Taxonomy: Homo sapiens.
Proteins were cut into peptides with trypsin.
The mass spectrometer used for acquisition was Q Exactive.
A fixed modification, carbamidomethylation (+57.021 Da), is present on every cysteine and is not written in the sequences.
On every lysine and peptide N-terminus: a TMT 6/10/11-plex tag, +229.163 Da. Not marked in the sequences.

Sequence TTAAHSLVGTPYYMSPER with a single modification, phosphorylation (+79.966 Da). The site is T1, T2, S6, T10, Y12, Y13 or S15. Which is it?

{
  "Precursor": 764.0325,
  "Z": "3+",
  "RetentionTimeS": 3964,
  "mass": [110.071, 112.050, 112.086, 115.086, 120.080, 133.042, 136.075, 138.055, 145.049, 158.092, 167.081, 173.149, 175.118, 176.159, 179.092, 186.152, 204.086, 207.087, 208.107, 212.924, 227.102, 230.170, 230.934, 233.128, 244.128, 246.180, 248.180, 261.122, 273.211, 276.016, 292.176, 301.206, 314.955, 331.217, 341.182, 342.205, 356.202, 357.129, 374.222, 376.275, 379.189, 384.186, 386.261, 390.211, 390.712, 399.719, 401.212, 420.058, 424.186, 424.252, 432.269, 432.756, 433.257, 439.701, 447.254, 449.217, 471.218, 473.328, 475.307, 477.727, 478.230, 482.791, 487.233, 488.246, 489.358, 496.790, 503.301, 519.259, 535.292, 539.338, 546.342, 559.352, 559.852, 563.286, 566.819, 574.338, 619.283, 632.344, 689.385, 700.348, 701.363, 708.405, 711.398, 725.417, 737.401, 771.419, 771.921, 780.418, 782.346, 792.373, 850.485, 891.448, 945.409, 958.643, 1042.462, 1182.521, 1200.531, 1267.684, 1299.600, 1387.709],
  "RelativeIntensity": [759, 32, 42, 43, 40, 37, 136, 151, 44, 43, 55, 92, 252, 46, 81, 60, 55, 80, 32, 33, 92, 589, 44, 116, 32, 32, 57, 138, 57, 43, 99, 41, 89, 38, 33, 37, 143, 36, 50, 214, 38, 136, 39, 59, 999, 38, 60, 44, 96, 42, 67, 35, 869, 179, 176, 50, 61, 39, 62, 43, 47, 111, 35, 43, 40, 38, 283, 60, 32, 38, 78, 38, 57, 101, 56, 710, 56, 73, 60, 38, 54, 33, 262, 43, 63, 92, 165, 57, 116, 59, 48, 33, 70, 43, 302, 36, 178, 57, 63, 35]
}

Ion(s) b3 at 503.301, b4 at 574.338 and b5 at 711.398: match for S6, no match for T2. When tested against b6++ at 439.701, y10 at 1200.531 and y11 at 1299.600, the placement at S6 holds and the placement at T10 does not. S6 accounts for b3 at 503.301, b4 at 574.338 and b5 at 711.398, which T1 cannot do. The residue carrying it is S6: TTAAHS[Phospho]LVGTPYYMSPER.

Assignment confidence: 0.99
Assignments: b6-H3PO4++ at 390.71; Imm-H at 110.07; b4 at 574.34; intact tag at 230.17; y8 at 1042.46; b3 at 503.30; b5 at 711.40; y1 at 175.12; b6++ at 439.70; y10 at 1200.53; b7-H3PO4++ at 447.25; b5++ at 356.20; internal PY at 261.12; Imm-Y at 136.08; y3-NH3 at 384.19; y6 at 782.35; internal PY-CO at 233.13; internal PYY at 424.19; internal PE at 227.10; a4 at 546.34; y7 at 945.41; y11 at 1299.60; a3 at 475.31; y4-NH3 at 471.22; y3 at 401.21; b6-H3PO4 at 780.42; y5 at 619.28; y4 at 488.25; y1-NH3 at 158.09; Imm-R-NH3 at 112.09; b1 at 331.22; b8-H3PO4++ at 496.79; y10-H2O at 1182.52; b7-H2O++ at 487.23; internal TAA at 244.13